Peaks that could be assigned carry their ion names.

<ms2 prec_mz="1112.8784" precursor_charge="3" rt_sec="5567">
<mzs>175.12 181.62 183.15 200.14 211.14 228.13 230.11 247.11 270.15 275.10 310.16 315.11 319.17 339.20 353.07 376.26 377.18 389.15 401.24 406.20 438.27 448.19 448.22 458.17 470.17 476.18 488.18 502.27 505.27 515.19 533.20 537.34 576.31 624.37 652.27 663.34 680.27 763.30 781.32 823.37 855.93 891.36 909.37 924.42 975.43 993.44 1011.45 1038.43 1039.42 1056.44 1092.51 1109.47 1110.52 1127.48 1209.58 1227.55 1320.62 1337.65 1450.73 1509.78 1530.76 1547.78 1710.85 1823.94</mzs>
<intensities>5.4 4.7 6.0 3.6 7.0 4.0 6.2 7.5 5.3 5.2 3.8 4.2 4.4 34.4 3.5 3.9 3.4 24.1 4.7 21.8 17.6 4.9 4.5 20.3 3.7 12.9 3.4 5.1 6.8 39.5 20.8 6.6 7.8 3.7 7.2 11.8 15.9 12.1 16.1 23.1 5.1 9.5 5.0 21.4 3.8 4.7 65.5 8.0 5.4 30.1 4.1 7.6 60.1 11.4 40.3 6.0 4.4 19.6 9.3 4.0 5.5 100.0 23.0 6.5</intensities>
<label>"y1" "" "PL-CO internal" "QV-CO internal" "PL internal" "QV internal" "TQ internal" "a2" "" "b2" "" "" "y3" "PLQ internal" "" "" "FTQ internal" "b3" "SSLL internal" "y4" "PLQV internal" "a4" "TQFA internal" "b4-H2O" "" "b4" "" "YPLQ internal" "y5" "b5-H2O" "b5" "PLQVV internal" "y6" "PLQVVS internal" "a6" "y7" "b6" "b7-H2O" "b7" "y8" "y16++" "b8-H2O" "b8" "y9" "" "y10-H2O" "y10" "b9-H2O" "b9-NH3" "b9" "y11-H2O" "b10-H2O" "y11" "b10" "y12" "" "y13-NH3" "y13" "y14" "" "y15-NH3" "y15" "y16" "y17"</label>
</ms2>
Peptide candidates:
- [-17.0265]-QYNSGFTQFAVSSLLYPLQVVSTC[+57.0215]SAVSGSR: 99%
Calculated mass: 3335.6132 Da; Share of listed intensity explained: 95%; Backbone bonds with an ion: 25 of 30; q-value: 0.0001; Taxon: Drosophila melanogaster

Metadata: Organism(s): Drosophila melanogaster. Conditions of this sample: material: ovary; genotype: transgenic Zucchini-TurboID; treatment: bait: Zucchini-TurboID; extract: streptavidin-enriched biotinylated peptides. Protease used: trypsin. Mass spectrometer Orbitrap Eclipse, fragmentation HCD.